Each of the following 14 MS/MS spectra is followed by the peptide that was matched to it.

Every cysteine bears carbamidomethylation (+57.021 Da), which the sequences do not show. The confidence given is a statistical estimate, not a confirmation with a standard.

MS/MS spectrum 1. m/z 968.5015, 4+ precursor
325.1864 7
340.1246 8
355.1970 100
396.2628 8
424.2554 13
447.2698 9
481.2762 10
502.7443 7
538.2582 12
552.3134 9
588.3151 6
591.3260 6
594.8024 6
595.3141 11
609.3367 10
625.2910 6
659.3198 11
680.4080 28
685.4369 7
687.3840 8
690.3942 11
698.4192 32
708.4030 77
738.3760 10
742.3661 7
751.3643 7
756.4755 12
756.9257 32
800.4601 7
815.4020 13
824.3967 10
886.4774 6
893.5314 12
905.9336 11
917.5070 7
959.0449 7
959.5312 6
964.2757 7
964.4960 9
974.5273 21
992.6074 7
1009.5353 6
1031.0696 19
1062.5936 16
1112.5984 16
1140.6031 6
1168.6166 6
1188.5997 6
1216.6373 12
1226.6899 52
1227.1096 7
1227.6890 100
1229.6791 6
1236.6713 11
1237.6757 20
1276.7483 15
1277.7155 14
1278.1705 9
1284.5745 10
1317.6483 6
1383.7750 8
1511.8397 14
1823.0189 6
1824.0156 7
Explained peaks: y6 = 685.4369; y7 = 756.4755; y8 = 893.5314; y8++ = 447.2698; y9 = 992.6074; y13 = 1276.7483; y16++ = 800.4601; y18++ = 917.5070; y19++ = 974.5273; y20++ = 1031.0696; y21++ = 1112.5984; b3 = 340.1246; b6 = 625.2910; b7 = 738.3760; b9++ = 502.7443; b10++ = 538.2582; b11 = 1188.5997; b11++ = 594.8024; b12 = 1317.6483; b12++ = 659.3198; b15++ = 824.3967; b16++ = 905.9336; b14-H2O++ = 751.3643; b15-H2O++ = 815.4020
Best candidate: SHN(deam)LTAIHEALETTQYLNSFSHVGAGVVHAINAIVR - highly likely

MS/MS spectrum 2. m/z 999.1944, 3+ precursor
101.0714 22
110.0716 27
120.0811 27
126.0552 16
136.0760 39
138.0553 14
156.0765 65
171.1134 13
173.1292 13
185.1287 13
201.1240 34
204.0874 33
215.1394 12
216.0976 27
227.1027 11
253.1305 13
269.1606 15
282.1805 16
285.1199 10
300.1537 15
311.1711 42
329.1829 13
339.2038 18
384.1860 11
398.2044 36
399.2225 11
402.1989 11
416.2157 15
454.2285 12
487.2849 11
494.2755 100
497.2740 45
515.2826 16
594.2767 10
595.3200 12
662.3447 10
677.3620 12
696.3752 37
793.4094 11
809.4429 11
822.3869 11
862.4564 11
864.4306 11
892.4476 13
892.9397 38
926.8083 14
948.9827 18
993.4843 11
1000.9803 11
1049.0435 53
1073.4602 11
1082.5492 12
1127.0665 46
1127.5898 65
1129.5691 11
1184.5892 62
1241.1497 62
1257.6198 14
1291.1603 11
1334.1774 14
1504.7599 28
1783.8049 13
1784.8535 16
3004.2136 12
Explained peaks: y1 = 156.0765; y2 = 269.1606; y4 = 494.2755; y5 = 595.3200; y6 = 696.3752; y7 = 809.4429; y16++ = 892.4476; y17++ = 948.9827; y19++ = 1049.0435; y21++ = 1127.0665; y22++ = 1184.5892; y23++ = 1241.1497; y25++ = 1334.1774; b2 = 201.1240; b3 = 329.1829; b4 = 416.2157; b5 = 515.2826; b3-H2O = 311.1711; b4-H2O = 398.2044; b5-H2O = 497.2740; b25-H2O++ = 1291.1603; a2 = 173.1292; a5 = 487.2849; internal LG = 171.1134; internal LT = 215.1394; internal SQ = 216.0976; internal TTP = 300.1537; internal PQL = 339.2038; internal SQSV = 402.1989; imm. Q = 101.0714; imm. H = 110.0716; imm. F = 120.0811; imm. Y = 136.0760
Best candidate: LSQSVIDGVTVLGGQFHDYGLLTTPQLH - almost certain

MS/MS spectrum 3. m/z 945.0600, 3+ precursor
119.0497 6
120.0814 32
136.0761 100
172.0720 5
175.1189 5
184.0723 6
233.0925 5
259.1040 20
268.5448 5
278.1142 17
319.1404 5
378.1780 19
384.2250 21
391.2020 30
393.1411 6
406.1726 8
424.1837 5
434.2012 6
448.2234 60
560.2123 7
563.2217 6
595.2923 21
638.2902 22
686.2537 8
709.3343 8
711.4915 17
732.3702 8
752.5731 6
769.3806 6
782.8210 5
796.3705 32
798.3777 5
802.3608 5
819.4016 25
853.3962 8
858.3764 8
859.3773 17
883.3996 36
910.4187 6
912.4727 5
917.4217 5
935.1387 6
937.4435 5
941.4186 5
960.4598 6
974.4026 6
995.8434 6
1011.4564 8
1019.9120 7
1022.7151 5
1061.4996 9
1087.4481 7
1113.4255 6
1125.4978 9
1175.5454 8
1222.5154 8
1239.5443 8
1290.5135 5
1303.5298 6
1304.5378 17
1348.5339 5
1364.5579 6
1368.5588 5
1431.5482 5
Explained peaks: y3 = 391.2020; y4 = 448.2234; y5 = 595.2923; y6 = 709.3343; y7 = 796.3705; y8 = 883.3996; y9 = 1011.4564; y10 = 1125.4978; y11 = 1239.5443; b3 = 259.1040; b4 = 406.1726; b12 = 1113.4255; b15 = 1431.5482; y4-CH4SO = 384.2250; y7-CH4SO = 732.3702; y8-CH4SO = 819.4016; y10-CH4SO = 1061.4996; y11-CH4SO = 1175.5454; y11-NH3 = 1222.5154; b7-NH3 = 560.2123; a4 = 378.1780; internal GN = 172.0720; internal YN = 278.1142; internal NFG = 319.1404; internal YND = 393.1411; imm. F = 120.0814; imm. Y = 136.0761
Best candidate: GSNFGGGGSYNDFGNYNNQSSNFGPM(ox)K - almost certain

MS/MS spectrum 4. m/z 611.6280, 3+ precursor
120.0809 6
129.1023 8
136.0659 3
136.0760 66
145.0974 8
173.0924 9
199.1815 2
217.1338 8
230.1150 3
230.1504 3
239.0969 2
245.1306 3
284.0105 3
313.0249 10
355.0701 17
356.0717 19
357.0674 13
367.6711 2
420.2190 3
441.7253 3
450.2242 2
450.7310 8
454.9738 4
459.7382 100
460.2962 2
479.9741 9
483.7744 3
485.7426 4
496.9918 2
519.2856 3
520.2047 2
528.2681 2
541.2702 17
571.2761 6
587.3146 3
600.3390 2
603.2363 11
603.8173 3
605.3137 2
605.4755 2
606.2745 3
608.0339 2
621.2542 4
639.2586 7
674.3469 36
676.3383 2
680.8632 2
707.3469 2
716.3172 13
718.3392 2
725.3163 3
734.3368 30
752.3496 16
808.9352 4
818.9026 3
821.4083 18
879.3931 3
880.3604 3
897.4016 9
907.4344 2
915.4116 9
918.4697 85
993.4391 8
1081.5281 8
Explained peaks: y5 = 587.3146; y6 = 674.3469; y7 = 821.4083; y8 = 918.4697; y8++ = 459.7382; y9 = 1081.5281; y9++ = 541.2702; b2 = 173.0924; b6 = 639.2586; b7 = 752.3496; b8 = 915.4116; y1-H2O = 129.1023; y8-H2O++ = 450.7310; b5-H2O = 520.2047; b6-H2O = 621.2542; b7-H2O = 734.3368; b8-H2O = 897.4016; a2 = 145.0974; internal PF-CO = 217.1338; internal TQ = 230.1150; internal PF = 245.1306; imm. F = 120.0809; imm. Y = 136.0760
Best candidate: TASDYTLYPFSTQNPK - highly likely

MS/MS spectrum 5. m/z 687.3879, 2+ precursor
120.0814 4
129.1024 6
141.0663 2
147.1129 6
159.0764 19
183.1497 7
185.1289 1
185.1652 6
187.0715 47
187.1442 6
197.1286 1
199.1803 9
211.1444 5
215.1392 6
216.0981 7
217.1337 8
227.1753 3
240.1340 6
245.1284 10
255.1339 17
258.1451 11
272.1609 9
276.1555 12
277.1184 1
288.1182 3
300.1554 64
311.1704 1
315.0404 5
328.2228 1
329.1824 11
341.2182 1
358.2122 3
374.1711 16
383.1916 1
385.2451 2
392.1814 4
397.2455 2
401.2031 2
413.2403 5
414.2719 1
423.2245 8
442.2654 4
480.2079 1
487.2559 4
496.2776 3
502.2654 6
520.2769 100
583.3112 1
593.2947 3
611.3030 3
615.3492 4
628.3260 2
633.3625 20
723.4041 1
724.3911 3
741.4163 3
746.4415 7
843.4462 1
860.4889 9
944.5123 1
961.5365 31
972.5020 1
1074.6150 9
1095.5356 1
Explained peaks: y1 = 147.1129; y2 = 276.1555; y3 = 423.2245; y4 = 520.2769; y5 = 633.3625; y6 = 746.4415; y7 = 860.4889; y8 = 961.5365; y9 = 1074.6150; b2 = 187.0715; b3 = 300.1554; b4 = 413.2403; b6 = 628.3260; b7 = 741.4163; y1-H2O = 129.1024; y2-H2O = 258.1451; y4-H2O = 502.2654; y5-H2O = 615.3492; y8-NH3 = 944.5123; b5-H2O = 496.2776; b6-NH3 = 611.3030; b7-H2O = 723.4041; b7-NH3 = 724.3911; a2 = 159.0764; a3 = 272.1609; a4 = 385.2451; internal LP-CO = 183.1497; internal AL = 185.1289; internal IT-CO = 187.1442; internal IT-H2O = 197.1286; internal LI-CO = 199.1803; internal LP = 211.1444; internal IT = 215.1392; internal TN = 216.0981; internal PF-CO = 217.1337; internal LI = 227.1753; internal PF = 245.1284; internal FE = 277.1184; internal ITN-H2O = 311.1704; internal LIT = 328.2228; internal ITN = 329.1824; internal NIL = 341.2182; internal LPF = 358.2122; internal PFE = 374.1711; internal LITN = 442.2654; internal LPFE = 487.2559; imm. F = 120.0814
Best candidate: DALITNILPFEK - almost certain

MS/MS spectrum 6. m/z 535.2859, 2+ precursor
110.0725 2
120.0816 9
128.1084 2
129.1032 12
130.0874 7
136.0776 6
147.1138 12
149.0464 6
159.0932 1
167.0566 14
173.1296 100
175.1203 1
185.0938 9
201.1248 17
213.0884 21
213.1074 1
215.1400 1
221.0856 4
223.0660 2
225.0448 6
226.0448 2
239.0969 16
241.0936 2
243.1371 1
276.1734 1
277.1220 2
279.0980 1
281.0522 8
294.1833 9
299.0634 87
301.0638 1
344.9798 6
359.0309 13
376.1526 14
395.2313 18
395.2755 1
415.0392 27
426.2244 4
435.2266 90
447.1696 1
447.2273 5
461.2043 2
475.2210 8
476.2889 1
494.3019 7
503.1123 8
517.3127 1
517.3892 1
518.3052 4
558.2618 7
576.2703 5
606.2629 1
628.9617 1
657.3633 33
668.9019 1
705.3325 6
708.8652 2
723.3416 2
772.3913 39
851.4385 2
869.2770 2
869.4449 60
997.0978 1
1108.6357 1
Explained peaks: y1 = 147.1138; y2 = 294.1833; y3 = 395.2313; y4 = 494.3019; y5 = 657.3633; y6 = 772.3913; y7 = 869.4449; y7++ = 435.2266; b2 = 201.1248; b5 = 576.2703; y1-H2O = 129.1032; y1-NH3 = 130.0874; y2-H2O = 276.1734; y4-H2O = 476.2889; y7-H2O = 851.4385; y7-H2O++ = 426.2244; b5-H2O = 558.2618; a2 = 173.1296; internal PD-CO = 185.0938; internal PD = 213.0884; internal DY = 279.0980; internal PDY = 376.1526; internal PDYV = 475.2210; internal PDYVTF = 723.3416; imm. F = 120.0816; imm. Y = 136.0776
Best candidate: SLPDYVTFK - almost certain

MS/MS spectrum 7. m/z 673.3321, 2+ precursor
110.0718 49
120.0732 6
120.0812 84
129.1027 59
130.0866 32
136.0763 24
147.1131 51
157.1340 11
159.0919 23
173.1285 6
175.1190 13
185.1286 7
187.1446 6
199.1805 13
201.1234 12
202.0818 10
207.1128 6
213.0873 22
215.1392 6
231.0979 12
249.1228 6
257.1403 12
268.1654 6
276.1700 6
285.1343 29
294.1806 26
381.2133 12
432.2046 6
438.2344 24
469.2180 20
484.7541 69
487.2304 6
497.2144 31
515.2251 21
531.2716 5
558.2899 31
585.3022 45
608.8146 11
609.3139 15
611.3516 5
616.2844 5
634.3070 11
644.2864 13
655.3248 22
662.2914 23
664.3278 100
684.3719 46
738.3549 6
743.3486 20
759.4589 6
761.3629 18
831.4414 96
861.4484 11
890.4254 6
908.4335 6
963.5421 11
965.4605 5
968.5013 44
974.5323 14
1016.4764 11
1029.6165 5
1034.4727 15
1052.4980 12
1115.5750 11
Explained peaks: y1 = 147.1131; y2 = 294.1806; y3 = 381.2133; y4 = 438.2344; y5 = 585.3022; y6 = 684.3719; y7 = 831.4414; y8 = 968.5013; y8++ = 484.7541; y9 = 1115.5750; y9++ = 558.2899; y10++ = 608.8146; b2 = 231.0979; b4 = 515.2251; b5 = 662.2914; b6 = 761.3629; b7 = 908.4335; b8 = 965.4605; b9 = 1052.4980; y1-H2O = 129.1027; y1-NH3 = 130.0866; y2-H2O = 276.1700; b2-H2O = 213.0873; b4-H2O = 497.2144; b5-H2O = 644.2864; b6-H2O = 743.3486; b7-H2O = 890.4254; b9-H2O = 1034.4727; a4 = 487.2304; precursor-H2O++ = 664.3278; internal TF = 249.1228; internal FH-CO = 257.1403; internal FH = 285.1343; internal FHF = 432.2046; internal FHFV = 531.2716; imm. H = 110.0718; imm. F = 120.0812; y10++ isotope = 609.3139
Best candidate: ETFHFVFGSFK - almost certain

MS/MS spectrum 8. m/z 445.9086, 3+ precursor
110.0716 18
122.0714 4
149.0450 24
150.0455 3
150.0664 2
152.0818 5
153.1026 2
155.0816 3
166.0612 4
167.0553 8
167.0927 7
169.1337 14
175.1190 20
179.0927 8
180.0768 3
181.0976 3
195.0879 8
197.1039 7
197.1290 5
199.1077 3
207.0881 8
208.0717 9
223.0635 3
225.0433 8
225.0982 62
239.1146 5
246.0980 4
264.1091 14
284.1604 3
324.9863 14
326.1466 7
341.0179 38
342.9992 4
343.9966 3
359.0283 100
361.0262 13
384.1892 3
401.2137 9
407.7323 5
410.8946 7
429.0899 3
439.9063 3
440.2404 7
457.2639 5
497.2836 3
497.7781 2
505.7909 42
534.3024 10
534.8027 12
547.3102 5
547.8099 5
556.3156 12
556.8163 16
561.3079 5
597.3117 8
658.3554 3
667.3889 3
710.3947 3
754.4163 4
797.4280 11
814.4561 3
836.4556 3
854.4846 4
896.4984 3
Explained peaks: y1 = 175.1190; y3 = 401.2137; y7 = 814.4561; y7++ = 407.7323; y8++ = 457.2639; y9++ = 505.7909; y10++ = 556.3156; b2 = 225.0982; b3 = 326.1466; y3-NH3 = 384.1892; y5-NH3 = 597.3117; y6-NH3 = 710.3947; y7-NH3 = 797.4280; y8-NH3 = 896.4984; y10-H2O++ = 547.3102; b2-H2O = 207.0881; a2 = 197.1039; precursor-H2O+++ = 439.9063; internal PVS = 284.1604; imm. H = 110.0716; y10-H2O++ isotope = 547.8099; y10++ isotope = 556.8163
Best candidate: SHTPVSLGRPER - almost certain

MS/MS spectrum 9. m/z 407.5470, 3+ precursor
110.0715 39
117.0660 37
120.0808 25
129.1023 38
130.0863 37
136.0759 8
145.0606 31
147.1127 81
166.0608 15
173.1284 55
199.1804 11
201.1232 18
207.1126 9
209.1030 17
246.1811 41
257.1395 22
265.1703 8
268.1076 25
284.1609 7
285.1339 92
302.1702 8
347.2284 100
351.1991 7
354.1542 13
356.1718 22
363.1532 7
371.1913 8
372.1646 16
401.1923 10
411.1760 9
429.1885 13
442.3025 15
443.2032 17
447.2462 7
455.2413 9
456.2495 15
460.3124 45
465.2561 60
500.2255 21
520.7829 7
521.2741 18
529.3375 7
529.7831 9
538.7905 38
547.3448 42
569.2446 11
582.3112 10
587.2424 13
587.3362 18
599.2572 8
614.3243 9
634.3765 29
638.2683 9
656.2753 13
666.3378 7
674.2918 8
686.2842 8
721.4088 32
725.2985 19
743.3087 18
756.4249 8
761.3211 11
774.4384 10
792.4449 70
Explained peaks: y1 = 147.1127; y2 = 246.1811; y3 = 347.2284; y4 = 460.3124; y5 = 547.3448; y6 = 634.3765; y7 = 721.4088; y8 = 792.4449; y9++ = 465.2561; y10++ = 538.7905; y11++ = 582.3112; b2 = 145.0606; b4 = 429.1885; b5 = 500.2255; b7 = 674.2918; b8 = 761.3211; y1-H2O = 129.1023; y1-NH3 = 130.0863; y4-H2O = 442.3025; y5-H2O = 529.3375; y5-H2O++ = 265.1703; y8-H2O = 774.4384; y9-H2O++ = 456.2495; y10-H2O++ = 529.7831; b4-H2O = 411.1760; b6-H2O = 569.2446; b7-H2O = 656.2753; b8-H2O = 743.3087; a2 = 117.0660; a4 = 401.1923; internal SL-CO = 173.1284; internal SL = 201.1232; internal HA = 209.1030; internal FH-CO = 257.1395; internal SLT-H2O = 284.1609; internal FH = 285.1339; internal SLT = 302.1702; internal SFH-H2O = 354.1542; internal FHA = 356.1718; internal SFH = 372.1646; internal SFHA = 443.2032; imm. H = 110.0715; imm. F = 120.0808
Best candidate: GSFHASSSLTVK - almost certain

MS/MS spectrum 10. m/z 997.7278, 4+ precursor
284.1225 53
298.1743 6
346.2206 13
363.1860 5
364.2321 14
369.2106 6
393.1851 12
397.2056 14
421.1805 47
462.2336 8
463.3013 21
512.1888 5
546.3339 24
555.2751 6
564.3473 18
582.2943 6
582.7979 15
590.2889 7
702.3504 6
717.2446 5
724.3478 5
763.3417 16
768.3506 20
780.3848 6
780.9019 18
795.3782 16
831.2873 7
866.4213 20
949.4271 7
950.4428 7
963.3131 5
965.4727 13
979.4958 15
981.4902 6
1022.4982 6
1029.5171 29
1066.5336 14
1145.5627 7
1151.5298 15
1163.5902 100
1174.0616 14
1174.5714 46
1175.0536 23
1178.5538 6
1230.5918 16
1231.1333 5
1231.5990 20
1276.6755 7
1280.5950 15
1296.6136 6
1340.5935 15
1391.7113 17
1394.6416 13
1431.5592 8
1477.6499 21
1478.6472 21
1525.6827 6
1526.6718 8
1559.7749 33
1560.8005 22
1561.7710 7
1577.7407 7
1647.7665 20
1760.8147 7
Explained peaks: y3 = 363.1860; y6 = 724.3478; y7 = 795.3782; y8 = 866.4213; y9 = 979.4958; y10 = 1066.5336; y11 = 1163.5902; y11++ = 582.2943; y12 = 1276.6755; y13 = 1391.7113; y15 = 1559.7749; y11-H2O = 1145.5627; b8-NH3 = 981.4902; internal PAD = 284.1225; internal LPS = 298.1743; internal PSLA = 369.2106; internal PADL = 397.2056; internal PSLAAD = 555.2751
Best candidate: CEKPLLEKSHCIAEVENDEM(ox)PADLPSLAADFVESK - highly likely

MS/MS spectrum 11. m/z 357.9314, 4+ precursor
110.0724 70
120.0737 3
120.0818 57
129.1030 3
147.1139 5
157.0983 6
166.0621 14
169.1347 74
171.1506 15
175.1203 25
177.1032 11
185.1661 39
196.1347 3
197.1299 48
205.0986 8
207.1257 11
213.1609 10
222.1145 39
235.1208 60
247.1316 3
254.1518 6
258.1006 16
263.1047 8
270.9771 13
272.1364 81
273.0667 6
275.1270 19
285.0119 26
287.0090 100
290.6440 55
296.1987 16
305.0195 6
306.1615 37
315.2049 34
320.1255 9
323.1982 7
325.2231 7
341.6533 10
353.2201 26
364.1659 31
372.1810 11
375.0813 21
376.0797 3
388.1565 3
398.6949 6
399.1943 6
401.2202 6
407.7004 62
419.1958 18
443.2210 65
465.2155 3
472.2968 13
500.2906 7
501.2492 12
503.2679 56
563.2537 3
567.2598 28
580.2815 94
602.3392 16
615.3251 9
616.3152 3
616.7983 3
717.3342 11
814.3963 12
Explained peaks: y1 = 175.1203; y2 = 306.1615; y3 = 443.2210; y3++ = 222.1145; y4 = 580.2815; y4++ = 290.6440; y5 = 717.3342; y6 = 814.3963; y6++ = 407.7004; y6+++ = 272.1364; y7++ = 465.2155; y9++ = 567.2598; y10++ = 616.7983; b2 = 197.1299; b3 = 296.1987; b4 = 353.2201; b5 = 500.2906; y4-NH3 = 563.2537; a2 = 169.1347; a4 = 325.2231; a5 = 472.2968; internal VG-CO = 129.1030; internal VG = 157.0983; internal GF-CO = 177.1032; internal GF = 205.0986; internal PH-CO = 207.1257; internal PH = 235.1208; internal HH-CO = 247.1316; internal FD = 263.1047; internal HH = 275.1270; internal GFD = 320.1255; internal PHH = 372.1810; internal VGFD = 419.1958; imm. H = 110.0724; imm. F = 120.0818
Best candidate: PVVGFDPHHHMR - almost certain

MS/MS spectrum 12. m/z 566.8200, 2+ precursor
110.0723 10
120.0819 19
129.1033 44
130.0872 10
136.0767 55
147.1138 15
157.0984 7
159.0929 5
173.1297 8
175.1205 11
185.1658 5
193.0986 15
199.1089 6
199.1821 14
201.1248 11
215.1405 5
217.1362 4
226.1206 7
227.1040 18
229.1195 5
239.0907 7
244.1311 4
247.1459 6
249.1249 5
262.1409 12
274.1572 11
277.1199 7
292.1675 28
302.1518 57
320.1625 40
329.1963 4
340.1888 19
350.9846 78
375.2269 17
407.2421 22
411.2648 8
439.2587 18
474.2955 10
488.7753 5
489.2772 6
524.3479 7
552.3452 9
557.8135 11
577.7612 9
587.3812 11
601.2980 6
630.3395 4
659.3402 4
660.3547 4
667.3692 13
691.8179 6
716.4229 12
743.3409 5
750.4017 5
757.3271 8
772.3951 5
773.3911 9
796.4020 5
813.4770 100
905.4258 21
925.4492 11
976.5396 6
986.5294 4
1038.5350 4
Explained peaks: y1 = 147.1138; y2 = 262.1409; y3 = 375.2269; y4 = 474.2955; y5 = 587.3812; y6 = 716.4229; y7 = 813.4770; y7++ = 407.2421; y8 = 976.5396; y8++ = 488.7753; b1 = 157.0984; b2 = 320.1625; b5 = 659.3402; b8 = 986.5294; y1-NH3 = 130.0872; y2-H2O = 244.1311; b2-H2O = 302.1518; a1 = 129.1033; a2 = 292.1675; precursor-H2O++ = 557.8135; internal PE-CO = 199.1089; internal LD-CO = 201.1248; internal PE = 227.1040; internal LD = 229.1195; internal PEL = 340.1888; internal PELV = 439.2587; internal PELVL = 552.3452; internal PELVLD = 667.3692; imm. Y = 136.0767
Best candidate: (carb)-IYPELVLDK - almost certain

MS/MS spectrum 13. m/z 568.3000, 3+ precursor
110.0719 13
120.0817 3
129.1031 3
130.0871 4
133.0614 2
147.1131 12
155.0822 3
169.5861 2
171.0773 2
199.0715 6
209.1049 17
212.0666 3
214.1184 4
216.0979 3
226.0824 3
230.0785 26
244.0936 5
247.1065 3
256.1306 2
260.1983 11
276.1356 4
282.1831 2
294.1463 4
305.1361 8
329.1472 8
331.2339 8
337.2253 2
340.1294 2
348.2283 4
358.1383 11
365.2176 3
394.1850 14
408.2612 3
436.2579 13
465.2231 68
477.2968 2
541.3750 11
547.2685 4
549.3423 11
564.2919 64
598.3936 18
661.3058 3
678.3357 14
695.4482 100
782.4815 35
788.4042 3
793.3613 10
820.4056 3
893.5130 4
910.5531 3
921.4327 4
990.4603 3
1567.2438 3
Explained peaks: y1 = 147.1131; y2 = 260.1983; y3 = 331.2339; y5 = 541.3750; y6 = 598.3936; y7 = 695.4482; y7++ = 348.2283; y8 = 782.4815; b2 = 209.1049; b4 = 394.1850; b5 = 465.2231; b6 = 564.2919; b7 = 678.3357; b8 = 793.3613; b9 = 921.4327; y1-H2O = 129.1031; y1-NH3 = 130.0871; y9-NH3 = 893.5130; b3-H2O = 305.1361; b6-NH3 = 547.2685; b7-NH3 = 661.3058; internal PG = 155.0822; internal VN = 214.1184; internal QS = 216.0979; internal ND = 230.0785; internal DQ = 244.0936; internal PLA = 282.1831; internal VND = 329.1472; internal NDQ = 358.1383; internal PGPL = 365.2176; internal PGPLA = 436.2579; internal PGPLAL = 549.3423; imm. H = 110.0719
Best candidate: HANAAVNDQSPGPLALK - almost certain

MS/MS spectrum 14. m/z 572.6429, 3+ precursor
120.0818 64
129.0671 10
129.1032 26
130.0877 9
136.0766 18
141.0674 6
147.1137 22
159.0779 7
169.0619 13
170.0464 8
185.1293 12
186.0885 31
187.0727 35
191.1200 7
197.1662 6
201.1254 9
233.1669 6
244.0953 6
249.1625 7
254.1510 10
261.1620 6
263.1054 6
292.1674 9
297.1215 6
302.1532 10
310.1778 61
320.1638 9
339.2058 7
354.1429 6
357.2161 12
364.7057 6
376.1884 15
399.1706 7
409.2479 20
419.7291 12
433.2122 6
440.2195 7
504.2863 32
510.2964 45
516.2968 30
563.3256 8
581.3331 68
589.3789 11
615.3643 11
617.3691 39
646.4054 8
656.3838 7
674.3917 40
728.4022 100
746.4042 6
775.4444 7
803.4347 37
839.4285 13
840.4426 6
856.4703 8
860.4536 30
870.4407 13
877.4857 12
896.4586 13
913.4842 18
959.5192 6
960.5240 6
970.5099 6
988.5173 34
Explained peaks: y1 = 147.1137; y2 = 310.1778; y3 = 409.2479; y4 = 510.2964; y5 = 581.3331; y6 = 728.4022; y6++ = 364.7057; y7 = 856.4703; y8 = 913.4842; b3 = 357.2161; b4 = 504.2863; b5 = 617.3691; b6 = 674.3917; b7 = 803.4347; b8 = 860.4536; b9 = 988.5173; y1-H2O = 129.1032; y1-NH3 = 130.0877; y2-H2O = 292.1674; y5-H2O = 563.3256; y7-NH3 = 839.4285; y7-H2O++ = 419.7291; y8-NH3 = 896.4586; b3-H2O = 339.2058; b6-H2O = 656.3838; b9-H2O = 970.5099; a5 = 589.3789; a7 = 775.4444; a9 = 960.5240; internal GE-CO = 159.0779; internal GE-H2O = 169.0619; internal GQ = 186.0885; internal GE = 187.0727; internal TV = 201.1254; internal FL-CO = 233.1669; internal GEG = 244.0953; internal FL = 261.1620; internal DF = 263.1054; internal FAT-H2O = 302.1532; internal FAT = 320.1638; internal LDF = 376.1884; internal DFLG = 433.2122; imm. F = 120.0818; imm. Y = 136.0766
Best candidate: KLDFLGEGQFATVYK - almost certain

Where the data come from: Sample source (organism): Homo sapiens. The experiment used HCD for fragmentation.